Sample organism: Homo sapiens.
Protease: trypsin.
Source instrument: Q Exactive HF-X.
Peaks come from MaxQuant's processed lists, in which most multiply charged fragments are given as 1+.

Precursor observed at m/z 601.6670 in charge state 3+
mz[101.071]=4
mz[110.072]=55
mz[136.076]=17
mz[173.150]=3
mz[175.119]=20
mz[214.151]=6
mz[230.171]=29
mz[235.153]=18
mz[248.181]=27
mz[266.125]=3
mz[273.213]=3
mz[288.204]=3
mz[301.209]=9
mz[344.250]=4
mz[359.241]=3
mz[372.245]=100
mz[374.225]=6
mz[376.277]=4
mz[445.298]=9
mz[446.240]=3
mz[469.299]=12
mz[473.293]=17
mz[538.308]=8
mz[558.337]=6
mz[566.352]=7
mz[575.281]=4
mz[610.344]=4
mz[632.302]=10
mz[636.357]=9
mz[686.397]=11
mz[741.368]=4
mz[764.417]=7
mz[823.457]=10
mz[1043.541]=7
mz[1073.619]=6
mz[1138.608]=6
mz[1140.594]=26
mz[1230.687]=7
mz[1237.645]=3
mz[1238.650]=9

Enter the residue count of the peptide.
Length: 15 residues.

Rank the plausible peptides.
1. [+229.1629]-AAPPPPGYHQNGVIR - 0.99

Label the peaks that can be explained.
* 372.245 = b2
* 110.072 = Imm-H
* 230.171 = tag ion
* 1140.594 = y10
* 175.119 = y1
* 136.076 = Imm-Y
* 469.299 = b3
* 686.397 = y6
* 823.457 = y7
* 301.209 = b1
* 1043.541 = y9
* 566.352 = b4
* 558.337 = y5
* 101.071 = Imm-Q
* 344.250 = a2
* 266.125 = int. HQ
* 1237.645 = y11
* 273.213 = a1
* 446.240 = int. PPPPG
* 288.204 = y2